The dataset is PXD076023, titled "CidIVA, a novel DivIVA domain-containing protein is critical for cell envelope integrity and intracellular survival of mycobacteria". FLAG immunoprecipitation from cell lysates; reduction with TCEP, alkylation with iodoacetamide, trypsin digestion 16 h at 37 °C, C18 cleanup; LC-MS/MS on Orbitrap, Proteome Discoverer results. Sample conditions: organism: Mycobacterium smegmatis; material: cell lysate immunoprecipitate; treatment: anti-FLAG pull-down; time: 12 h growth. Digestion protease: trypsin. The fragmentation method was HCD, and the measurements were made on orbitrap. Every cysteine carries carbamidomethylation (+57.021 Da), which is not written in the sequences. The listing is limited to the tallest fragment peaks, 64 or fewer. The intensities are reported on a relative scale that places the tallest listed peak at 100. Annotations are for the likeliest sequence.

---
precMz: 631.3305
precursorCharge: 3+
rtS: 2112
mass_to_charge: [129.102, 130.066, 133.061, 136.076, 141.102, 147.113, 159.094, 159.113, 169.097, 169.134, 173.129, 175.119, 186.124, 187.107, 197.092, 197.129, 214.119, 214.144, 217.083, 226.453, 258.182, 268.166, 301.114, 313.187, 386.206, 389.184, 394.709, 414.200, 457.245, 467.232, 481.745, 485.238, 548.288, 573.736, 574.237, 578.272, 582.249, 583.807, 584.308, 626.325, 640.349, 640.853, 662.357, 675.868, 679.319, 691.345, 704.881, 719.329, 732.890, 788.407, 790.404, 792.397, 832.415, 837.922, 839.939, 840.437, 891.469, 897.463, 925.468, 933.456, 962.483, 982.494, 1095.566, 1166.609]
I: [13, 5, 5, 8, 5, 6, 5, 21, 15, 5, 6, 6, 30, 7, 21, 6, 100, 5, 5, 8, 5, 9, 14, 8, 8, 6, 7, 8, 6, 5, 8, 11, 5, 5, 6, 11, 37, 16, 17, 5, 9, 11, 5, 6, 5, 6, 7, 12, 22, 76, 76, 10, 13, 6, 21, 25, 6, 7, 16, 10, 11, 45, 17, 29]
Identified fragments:
y1 175.12
y6 578.27
y8 788.41
y8^2+ 394.71
y9 925.47
y10 982.49
y11 1095.57
y11^2+ 548.29
y12 1166.61
y12^2+ 583.81
y13^2+ 640.35
y14^2+ 675.87
y16^2+ 732.89
y17^2+ 790.40
y18^2+ 839.94
b2 214.12
b3 313.19
b5 485.24
b2-17 197.09
a2 186.12
internal-PIG 268.17
internal-N[Deamidated]GGA 301.11
internal-IGMS 389.18
y12^2+ M+1 584.31
y13^2+ M+1 640.85
y18^2+ M+1 840.44
Matches:
* VNVN[Deamidated]GGAIAIGHPIGMSGAR | 99%
Modified residues: deamidation on N4; Molecular formula: C80H134N26O25S; Precursor error: -2.0 ppm; Share of listed intensity explained: 66%; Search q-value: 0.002; Residues the ladder does not order: V1-N2, P13-I14, G15-A19